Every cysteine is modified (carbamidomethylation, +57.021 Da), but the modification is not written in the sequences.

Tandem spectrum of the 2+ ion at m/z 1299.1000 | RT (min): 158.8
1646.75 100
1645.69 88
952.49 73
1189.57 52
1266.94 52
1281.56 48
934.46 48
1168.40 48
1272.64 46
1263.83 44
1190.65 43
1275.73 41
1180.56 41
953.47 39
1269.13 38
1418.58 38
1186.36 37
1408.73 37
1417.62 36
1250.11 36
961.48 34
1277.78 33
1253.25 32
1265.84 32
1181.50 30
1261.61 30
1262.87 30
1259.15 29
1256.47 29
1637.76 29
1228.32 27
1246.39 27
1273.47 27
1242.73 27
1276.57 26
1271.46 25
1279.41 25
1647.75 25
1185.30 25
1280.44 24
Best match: TAPVGGPDGTVPMPMPMPMPSANTPF (prob. 60%)
Measured neutral mass: 2596.185 Da
Labelled peaks: 961.48 -> y9 | 1189.57 -> y11 | 1417.62 -> y13 | 1645.69 -> y15 | 952.49 -> b11 | 1180.56 -> b13 | 1277.78 -> b14 | 1408.73 -> b15 | 934.46 -> b11-H2O | 953.47 -> b11 13C | 1181.50 -> b13 13C | 1190.65 -> y11 13C | 1418.58 -> y13 13C | 1646.75 -> y15 13C

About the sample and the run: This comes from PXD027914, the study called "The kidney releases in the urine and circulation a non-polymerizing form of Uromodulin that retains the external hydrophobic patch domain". Biological source: Homo sapiens. Recorded for this sample: method: Orbitrap Fusion Lumos, chymotrypsin digest, CID. Proteins were proteolysed with chymotrypsin. MS2 fragmentation method: CID. MS2 resolution: low (0.5 m/z tolerance).